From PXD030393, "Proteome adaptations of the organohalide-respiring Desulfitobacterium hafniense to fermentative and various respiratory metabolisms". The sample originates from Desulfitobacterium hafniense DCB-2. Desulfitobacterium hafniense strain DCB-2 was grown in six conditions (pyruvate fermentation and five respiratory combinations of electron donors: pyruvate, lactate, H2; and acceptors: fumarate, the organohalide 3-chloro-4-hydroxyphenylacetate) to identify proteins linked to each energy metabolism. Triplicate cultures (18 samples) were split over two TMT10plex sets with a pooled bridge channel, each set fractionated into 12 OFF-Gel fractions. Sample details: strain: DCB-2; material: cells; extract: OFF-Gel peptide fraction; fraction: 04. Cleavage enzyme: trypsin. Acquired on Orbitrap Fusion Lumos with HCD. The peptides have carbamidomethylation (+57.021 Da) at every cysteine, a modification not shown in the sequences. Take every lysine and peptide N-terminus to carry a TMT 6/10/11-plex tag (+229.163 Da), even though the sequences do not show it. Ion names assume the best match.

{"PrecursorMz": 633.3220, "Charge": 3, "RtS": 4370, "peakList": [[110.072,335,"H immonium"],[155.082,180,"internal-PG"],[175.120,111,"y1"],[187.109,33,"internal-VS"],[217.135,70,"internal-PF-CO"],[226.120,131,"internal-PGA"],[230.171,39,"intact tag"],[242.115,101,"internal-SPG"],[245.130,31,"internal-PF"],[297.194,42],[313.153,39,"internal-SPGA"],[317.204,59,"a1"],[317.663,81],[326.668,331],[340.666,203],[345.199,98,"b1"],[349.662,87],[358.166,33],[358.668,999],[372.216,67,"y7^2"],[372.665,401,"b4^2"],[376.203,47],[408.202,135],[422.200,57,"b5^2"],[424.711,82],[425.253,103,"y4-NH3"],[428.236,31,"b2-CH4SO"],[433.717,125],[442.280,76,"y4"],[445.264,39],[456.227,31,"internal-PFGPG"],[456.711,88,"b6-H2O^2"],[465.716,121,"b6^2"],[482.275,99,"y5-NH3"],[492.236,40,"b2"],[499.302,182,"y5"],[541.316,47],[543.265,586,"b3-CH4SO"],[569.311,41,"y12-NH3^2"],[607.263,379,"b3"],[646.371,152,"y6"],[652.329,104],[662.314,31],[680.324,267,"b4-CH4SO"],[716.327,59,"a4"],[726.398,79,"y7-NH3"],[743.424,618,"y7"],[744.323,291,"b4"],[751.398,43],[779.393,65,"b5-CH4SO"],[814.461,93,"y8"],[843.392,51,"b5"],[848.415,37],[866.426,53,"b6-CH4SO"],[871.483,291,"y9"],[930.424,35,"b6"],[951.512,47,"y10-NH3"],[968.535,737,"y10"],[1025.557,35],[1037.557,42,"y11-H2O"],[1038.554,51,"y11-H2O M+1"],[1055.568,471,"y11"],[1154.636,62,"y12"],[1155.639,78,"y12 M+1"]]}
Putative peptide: DM[Oxidation]DHVSPGAPFGPGIR (firm, 99%)
Mods: oxidation on M2; Theoretical neutral mass: 1896.9355 Da; Precursor mass error: +4.6 ppm; Backbone bonds with an ion: 13 of 15; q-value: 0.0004; From protein: Dipeptidase (Dhaf_2770, B8FX75); Protein's organism: Desulfitobacterium hafniense; Measured neutral mass: 1896.944 Da; Order not shown by the fragments: P13-I15